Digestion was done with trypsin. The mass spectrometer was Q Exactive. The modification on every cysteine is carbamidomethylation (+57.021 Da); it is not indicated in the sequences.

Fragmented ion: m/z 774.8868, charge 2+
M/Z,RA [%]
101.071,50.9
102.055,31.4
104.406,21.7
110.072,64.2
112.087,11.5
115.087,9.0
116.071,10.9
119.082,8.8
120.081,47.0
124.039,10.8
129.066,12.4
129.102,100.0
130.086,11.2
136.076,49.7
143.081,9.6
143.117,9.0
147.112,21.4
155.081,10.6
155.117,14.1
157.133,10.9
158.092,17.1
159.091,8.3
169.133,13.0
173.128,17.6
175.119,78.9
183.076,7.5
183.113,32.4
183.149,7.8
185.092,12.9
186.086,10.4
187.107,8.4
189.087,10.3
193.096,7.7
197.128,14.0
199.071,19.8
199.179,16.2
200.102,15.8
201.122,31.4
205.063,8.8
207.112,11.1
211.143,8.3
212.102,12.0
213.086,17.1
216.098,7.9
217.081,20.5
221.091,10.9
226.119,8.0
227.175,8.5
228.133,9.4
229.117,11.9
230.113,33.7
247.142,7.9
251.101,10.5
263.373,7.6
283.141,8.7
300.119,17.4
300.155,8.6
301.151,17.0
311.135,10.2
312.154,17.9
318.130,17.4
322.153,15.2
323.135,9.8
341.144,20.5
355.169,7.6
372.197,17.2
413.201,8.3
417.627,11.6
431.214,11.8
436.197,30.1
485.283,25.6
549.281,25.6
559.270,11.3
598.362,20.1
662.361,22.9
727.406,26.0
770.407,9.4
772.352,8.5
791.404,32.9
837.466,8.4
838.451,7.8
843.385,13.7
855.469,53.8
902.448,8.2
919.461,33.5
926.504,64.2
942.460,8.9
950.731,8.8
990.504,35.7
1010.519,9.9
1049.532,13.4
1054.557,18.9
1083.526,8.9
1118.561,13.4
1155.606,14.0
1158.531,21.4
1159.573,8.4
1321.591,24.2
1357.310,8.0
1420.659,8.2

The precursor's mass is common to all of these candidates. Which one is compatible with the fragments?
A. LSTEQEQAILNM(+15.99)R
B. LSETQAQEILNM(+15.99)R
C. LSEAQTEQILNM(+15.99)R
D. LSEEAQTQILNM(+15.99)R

B
In terms of matched b and y ions, the counts are 10 for A, 12 for B, 7 for C and 6 for D.

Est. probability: 0.99
Identified fragments:
101.07: Imm-Q
102.06: Imm-E
112.09: Imm-R-NH3
158.09: y1-NH3
173.13: a2
175.12: y1
183.11: b2-H2O
201.12: b2
283.14: internal TQA-H2O
300.12: internal SET-H2O
301.15: internal TQA
312.15: b3-H2O
318.13: internal SET
322.15: y2
372.20: y3-CH4SO
413.20: b4-H2O
431.21: b4
436.20: y3
485.28: y4-CH4SO
549.28: y4
559.27: b5
598.36: y5-CH4SO
662.36: y5
727.41: y6-CH4SO
791.40: y6
855.47: y7-CH4SO
902.45: y7-NH3
919.46: y7
926.50: y8-CH4SO
990.50: y8
1054.56: y9-CH4SO
1118.56: y9
1155.61: y10-CH4SO